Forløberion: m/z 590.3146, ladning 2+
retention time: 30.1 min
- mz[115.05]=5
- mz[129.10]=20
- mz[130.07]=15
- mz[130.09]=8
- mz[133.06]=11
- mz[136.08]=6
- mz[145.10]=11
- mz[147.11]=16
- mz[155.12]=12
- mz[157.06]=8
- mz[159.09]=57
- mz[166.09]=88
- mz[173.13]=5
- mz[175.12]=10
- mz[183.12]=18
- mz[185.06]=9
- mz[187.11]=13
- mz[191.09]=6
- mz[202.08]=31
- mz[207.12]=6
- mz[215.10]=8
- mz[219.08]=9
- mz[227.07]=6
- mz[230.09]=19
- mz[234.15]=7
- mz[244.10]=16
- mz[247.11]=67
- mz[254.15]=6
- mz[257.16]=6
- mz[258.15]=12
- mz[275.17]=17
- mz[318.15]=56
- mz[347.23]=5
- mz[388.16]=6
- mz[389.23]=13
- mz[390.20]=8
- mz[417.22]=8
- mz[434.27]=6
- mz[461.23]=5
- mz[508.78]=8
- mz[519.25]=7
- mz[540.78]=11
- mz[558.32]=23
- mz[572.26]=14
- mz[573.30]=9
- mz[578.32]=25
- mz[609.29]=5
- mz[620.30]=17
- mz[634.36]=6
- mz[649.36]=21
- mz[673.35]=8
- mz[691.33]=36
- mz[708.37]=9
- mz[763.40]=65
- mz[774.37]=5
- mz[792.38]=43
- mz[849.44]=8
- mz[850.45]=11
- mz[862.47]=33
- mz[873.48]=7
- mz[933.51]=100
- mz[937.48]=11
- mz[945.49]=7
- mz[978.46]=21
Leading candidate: VM[Oxidation]AVNAGSSSLK, 0.99
Modifications: oxidation on M2
Formula: C48H86N14O18S
Calculated monoisotopic mass: 1178.5965 Da
Intensity explained: 44%
Fragment annotation: 147.11 (y1), 347.23 (y3), 434.27 (y4), 578.32 (y6), 649.36 (y7), 763.40 (y8), 862.47 (y9), 933.51 (y10), 540.78 (y11(2+)), 247.11 (b2), 318.15 (b3), 417.22 (b4), 129.10 (y1-18), 130.09 (y1-17), 508.78 (y11-64(2+)), 183.12 (b2-64), 254.15 (b3-64), 389.23 (a4), 558.32 (precursor-64(2+))

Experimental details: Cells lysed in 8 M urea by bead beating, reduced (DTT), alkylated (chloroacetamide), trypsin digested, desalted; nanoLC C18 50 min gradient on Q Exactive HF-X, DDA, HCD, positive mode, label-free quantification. Sample conditions: material: bacterial cells; medium: meat simulation medium; time: exponential growth phase. Proteins were proteolysed with trypsin. Fragmentation was carried out by HCD, with Q Exactive HF-X as the instrument.